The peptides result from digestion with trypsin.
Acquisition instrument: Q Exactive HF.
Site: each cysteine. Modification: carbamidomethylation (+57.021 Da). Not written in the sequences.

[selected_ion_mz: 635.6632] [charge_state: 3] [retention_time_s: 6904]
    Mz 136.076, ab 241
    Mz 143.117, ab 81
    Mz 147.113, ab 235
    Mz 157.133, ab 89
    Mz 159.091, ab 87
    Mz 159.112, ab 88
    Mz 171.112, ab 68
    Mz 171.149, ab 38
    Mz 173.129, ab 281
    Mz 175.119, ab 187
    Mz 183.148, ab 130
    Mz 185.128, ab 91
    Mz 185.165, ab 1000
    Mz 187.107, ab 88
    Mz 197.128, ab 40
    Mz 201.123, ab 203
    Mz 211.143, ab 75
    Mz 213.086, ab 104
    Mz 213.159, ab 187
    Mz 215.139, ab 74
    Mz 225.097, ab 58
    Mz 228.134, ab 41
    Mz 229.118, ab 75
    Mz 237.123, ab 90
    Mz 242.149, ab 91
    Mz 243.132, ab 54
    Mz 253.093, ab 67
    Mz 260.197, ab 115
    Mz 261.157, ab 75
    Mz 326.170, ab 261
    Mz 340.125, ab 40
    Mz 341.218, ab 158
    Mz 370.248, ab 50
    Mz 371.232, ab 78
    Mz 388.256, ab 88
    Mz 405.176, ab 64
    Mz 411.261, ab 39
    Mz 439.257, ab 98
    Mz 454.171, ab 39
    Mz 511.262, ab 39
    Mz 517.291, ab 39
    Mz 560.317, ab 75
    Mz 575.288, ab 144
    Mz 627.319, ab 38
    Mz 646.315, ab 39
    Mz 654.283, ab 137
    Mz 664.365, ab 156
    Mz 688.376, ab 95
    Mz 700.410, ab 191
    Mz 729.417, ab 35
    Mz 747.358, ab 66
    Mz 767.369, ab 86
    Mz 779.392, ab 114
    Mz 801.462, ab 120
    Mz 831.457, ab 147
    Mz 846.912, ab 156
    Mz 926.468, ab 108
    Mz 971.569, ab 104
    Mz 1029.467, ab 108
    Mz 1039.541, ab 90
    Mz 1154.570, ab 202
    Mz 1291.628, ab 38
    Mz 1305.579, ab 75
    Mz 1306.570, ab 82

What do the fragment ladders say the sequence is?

The precursor, m/z 635.6632 with charge state 3+, has neutral mass 1903.968 Da.

Stepping through the y ions from the C-terminus, beginning from water plus a proton (19.018):
y1 147.113: +128.095 = K
y2 260.197: +113.084 = L/I
y3 388.256: +128.059 = Q
y4 517.291: +129.035 = E
y5 664.365: +147.074 = F
y6 779.392: +115.027 = D
y7 926.468: +147.076 = F
y8 1039.541: +113.073 = L/I
y9 1154.570: +115.029 = D
y10 1291.628: +137.058 = H
The gap from the last y ion to the whole peptide (MH+) is 613.35, which corresponds to unidentified residues

So far the sequence reads [613.35]HDLFDFEQLK, with masses in place of the unread parts. Read L as L or I.

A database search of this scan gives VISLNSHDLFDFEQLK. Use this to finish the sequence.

613.35 Da is VISLNS, whose residues add up to 613.344.
Its calculated mass is 1903.968 Da, and the precursor gives 1903.968.

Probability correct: 99%
Assigned peaks:
147.113,y1
185.165,a2
213.159,b2
260.197,y2
340.125,internal-SHD
371.232,y3-NH3
388.256,y3
405.176,internal-FEQ
517.291,y4
646.315,y10++
664.365,y5
779.392,y6
846.912,y14++
926.468,y7
1039.541,y8
1154.570,y9
1291.628,y10